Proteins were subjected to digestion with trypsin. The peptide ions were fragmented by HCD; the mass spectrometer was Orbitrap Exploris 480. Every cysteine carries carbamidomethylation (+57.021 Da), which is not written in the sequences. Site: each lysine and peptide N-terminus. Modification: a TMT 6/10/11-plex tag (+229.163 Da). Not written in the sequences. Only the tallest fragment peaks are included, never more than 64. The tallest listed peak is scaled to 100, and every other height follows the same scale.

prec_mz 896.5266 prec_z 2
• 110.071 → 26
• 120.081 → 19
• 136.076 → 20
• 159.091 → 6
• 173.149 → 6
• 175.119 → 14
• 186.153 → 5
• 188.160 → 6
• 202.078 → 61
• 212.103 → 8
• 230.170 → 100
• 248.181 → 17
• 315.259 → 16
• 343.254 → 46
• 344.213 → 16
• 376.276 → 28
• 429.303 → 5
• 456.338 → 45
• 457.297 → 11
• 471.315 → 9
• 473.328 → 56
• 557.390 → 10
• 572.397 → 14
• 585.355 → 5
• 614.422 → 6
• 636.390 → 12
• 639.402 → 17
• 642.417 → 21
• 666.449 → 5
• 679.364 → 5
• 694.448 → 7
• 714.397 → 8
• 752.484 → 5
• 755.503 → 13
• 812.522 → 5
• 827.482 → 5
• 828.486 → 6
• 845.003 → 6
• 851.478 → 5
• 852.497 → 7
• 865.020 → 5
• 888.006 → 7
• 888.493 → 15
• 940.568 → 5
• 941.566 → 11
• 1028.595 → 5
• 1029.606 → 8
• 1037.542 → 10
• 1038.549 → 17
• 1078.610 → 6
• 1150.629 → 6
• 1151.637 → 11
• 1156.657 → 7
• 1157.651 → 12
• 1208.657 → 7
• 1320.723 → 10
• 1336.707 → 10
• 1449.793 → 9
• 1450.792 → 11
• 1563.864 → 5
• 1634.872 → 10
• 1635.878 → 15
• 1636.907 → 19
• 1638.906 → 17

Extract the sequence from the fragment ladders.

The precursor sits at m/z 896.5266 with charge 2+, so the neutral mass is 1791.039 Da.

y series read C-terminus first; origin at water plus a proton (19.018):
y1 376.276: +357.258 = K(+229.16)
y2 473.328: +97.052 = P
y3 636.390: +163.062 = Y
y5 851.478: +215.088 = a gap (could be N + T, or Q + S, in either order)
y? 1037.542: +186.064 = a gap (could be W, or A + D, or E + G, in either order)
y? 1150.629: +113.087 = L/I
y? 1336.707: +186.078 = W
y? 1449.793: +113.086 = L/I
Beyond the last y ion, up to the whole peptide (MH+): 342.25 = L/I with the terminal +229.16

b ions read from the N-terminal end; the starting point is a proton (1.007):
b1 343.254: +342.247 = L/I with the terminal +229.16
b2 456.338: +113.084 = L/I
b3 642.417: +186.079 = W
b4 755.503: +113.086 = L/I
b5 812.522: +57.019 = G
b6 941.566: +129.044 = E
b7 1028.595: +87.029 = S
b8 1156.657: +128.062 = Q
Difference between MH+ less water and the last b ion: 617.38 = unidentified residues

Match: LLWLGESQYPK, calculated mass 1791.034 Da. The ladders do not distinguish L from I.

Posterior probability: 99%
Interpreted peaks:
- 376.276: y1
- 473.328: y2
- 636.390: y3
- 851.478: y5
- 1037.542: y7
- 1150.629: y8
- 1336.707: y9
- 1449.793: y10
- 343.254: b1
- 456.338: b2
- 642.417: b3
- 755.503: b4
- 812.522: b5
- 941.566: b6
- 1028.595: b7
- 1156.657: b8
- 315.259: a1
- 614.422: a3
- 888.006: precursor-NH3(2+)
- 136.076: Y immonium
- 159.091: W immonium
- 230.170: cleaved tag
- 1450.792: y10 isotope